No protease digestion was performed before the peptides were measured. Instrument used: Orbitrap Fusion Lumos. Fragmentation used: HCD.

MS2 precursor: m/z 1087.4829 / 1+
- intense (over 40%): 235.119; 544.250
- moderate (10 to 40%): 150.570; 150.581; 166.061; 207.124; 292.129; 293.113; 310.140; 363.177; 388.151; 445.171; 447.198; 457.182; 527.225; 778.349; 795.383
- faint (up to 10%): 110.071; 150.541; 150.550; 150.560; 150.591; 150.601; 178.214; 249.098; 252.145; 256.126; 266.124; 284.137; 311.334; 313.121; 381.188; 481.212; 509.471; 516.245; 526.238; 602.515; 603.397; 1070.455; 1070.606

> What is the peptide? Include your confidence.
{"[-17.0265]-QEFGVPHQY": "near certain, 99%"}

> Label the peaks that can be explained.
mz,ion
310.140,y2
447.198,y3
388.151,b3
445.171,b4
778.349,b7
292.129,y2-H2O
526.238,y4-H2O
527.225,y4-NH3
1070.455,prec-NH3
363.177,int(PHQ)
110.071,Imm-H

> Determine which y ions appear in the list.
y2 and y3.

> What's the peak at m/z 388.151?
You are looking at b3 at m/z 388.151, which corresponds to the first 3 residues (QEF), charge 1+.